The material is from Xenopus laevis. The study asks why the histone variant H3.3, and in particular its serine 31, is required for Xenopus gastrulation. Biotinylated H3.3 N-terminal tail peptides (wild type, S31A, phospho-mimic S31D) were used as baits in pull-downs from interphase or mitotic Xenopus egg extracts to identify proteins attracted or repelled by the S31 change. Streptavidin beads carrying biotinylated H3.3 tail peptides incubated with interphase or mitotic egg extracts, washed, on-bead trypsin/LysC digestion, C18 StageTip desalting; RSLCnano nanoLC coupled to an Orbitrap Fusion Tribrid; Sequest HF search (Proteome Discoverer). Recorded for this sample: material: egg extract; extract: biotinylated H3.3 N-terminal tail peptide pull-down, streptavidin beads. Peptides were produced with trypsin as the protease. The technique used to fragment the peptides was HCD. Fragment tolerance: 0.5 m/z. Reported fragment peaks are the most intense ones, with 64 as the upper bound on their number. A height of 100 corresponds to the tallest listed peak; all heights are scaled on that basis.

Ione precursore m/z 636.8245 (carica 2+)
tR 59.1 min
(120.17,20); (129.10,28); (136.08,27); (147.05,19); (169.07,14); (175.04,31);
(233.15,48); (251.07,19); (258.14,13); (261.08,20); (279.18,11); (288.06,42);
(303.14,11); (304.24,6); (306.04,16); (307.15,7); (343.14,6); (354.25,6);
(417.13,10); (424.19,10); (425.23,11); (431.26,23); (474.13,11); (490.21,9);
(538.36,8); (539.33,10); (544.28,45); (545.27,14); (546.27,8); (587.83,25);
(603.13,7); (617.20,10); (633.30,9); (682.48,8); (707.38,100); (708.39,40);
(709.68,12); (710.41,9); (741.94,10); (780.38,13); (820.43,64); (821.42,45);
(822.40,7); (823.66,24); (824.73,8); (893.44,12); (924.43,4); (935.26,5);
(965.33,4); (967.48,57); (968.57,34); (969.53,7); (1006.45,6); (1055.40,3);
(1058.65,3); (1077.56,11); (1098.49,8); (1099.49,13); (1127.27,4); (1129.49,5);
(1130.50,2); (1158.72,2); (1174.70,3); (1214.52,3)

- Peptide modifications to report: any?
  No, nothing to report.

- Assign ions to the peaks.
  y2	303.14
y3	431.26
y4	544.28
y5	707.38
y5++	354.25
y6	820.43
y7	967.48
b3	306.04
b3-H2O	288.06
a2	147.05
a4	425.23
y1 or b2	175.04
b9 or y8	1098.49
imm. F	120.17
imm. Y	136.08
y4 isotope	545.27
y5 isotope	708.39
y7 isotope	968.57

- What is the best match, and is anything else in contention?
    SSMFLYLQQR (0.99)

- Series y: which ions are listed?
  y2, y3, y4, y5, y6 and y7.